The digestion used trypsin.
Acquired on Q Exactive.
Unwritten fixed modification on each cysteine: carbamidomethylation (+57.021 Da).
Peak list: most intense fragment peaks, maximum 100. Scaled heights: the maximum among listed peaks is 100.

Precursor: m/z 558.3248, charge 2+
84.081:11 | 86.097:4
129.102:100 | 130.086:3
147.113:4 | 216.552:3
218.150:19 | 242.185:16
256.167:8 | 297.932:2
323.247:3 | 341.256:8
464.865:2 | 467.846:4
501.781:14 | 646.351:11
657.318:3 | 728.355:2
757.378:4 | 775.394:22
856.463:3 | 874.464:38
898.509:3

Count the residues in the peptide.
10 amino acid residues.

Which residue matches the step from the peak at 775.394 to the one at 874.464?
A residue mass of 99.068, that of valine (V), matches the observed gap of 99.070.

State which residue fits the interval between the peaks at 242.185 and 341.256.
That is a gap of 99.071, so it matches valine (V) (residue mass 99.068).

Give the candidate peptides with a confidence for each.
- LKVEGQKDAK 99%

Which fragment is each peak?
84.08 is imm K-NH3, 86.10 is imm L/I, 129.10 is y1-H2O, 130.09 is y1-NH3, 147.11 is y1, 218.15 is y2, 242.19 is b2, 323.25 is b3-H2O, 341.26 is b3, 501.78 is y9²⁺, 646.35 is y6, 757.38 is y7-H2O, 775.39 is y7, 856.46 is y8-H2O, 874.46 is y8, 898.51 is b8

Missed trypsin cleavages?
2 skipped, after K2 and K7.